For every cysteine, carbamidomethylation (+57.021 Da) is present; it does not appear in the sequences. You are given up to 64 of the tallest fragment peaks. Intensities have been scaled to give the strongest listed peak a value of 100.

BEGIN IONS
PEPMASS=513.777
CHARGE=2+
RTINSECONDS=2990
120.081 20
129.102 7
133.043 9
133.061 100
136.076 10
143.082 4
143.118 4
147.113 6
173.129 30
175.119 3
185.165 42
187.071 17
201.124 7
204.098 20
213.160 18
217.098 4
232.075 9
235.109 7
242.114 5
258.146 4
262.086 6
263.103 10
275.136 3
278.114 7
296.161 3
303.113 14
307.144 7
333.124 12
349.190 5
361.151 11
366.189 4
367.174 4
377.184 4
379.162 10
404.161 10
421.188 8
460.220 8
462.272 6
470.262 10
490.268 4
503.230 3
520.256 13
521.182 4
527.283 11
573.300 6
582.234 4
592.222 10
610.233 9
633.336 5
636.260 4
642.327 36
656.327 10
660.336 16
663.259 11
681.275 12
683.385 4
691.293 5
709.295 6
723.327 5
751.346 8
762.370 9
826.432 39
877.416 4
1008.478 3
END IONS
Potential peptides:
* SIGIEGPPEK | 99%
Mods: none
Formula: C45H75N11O16
Matched intensity: 18%
Protein match: Large ribosomal subunit protein eL28 (g.9411, A0A1B6EMQ6)
Neutral mass: 1025.539 Da
Stretches of unproven order: S1-I2, P7-E9
Fragment annotation:
ion	m/z
y1	147.11
y4	470.26
y5	527.28
y6	656.33
y8	826.43
b2	201.12
b3	258.15
y1-H2O	129.10
a2	173.13

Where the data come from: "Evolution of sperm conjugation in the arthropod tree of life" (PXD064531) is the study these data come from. Conditions of this sample: organism: Cuerna striata; material: spermatostyles (pooled from several males); extract: SDS-PAGE gel slice, in-gel tryptic digest; fraction: gel slice 3. The protease here was trypsin. Run on Orbitrap Fusion Lumos.